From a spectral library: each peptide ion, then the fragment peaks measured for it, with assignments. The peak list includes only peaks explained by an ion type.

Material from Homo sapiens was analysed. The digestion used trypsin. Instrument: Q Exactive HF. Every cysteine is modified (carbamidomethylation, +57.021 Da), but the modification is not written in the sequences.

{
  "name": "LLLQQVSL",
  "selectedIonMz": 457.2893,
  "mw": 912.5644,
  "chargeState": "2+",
  "peak_list": [[596.379, 14, "b5"], [483.292, 2, "internal LLQQ"], [468.315, 13, "b4"], [428.248, 2, "y4-H2O"], [370.210, 14, "internal LQQ"], [356.191, 3, "internal QQV"], [355.234, 3, "internal LLQ"], [340.259, 8, "b3"], [315.167, 4, "internal QVS"], [297.154, 3, "internal QVS-H2O"], [257.124, 10, "internal QQ"], [242.150, 22, "internal LQ"], [228.133, 3, "internal QV"], [227.175, 36, "b2"], [219.134, 68, "y2"], [201.124, 10, "y2-H2O"], [200.138, 2, "internal QV-CO"], [199.180, 32, "a2"], [187.107, 3, "internal VS"], [132.102, 59, "y1"], [101.071, 13, "imm(Q)"], [86.097, 100, "imm(L/I)"], [84.045, 11, "imm(Q-NH3)"], [72.081, 40, "imm(V)"]]
}
Conf.: 0.98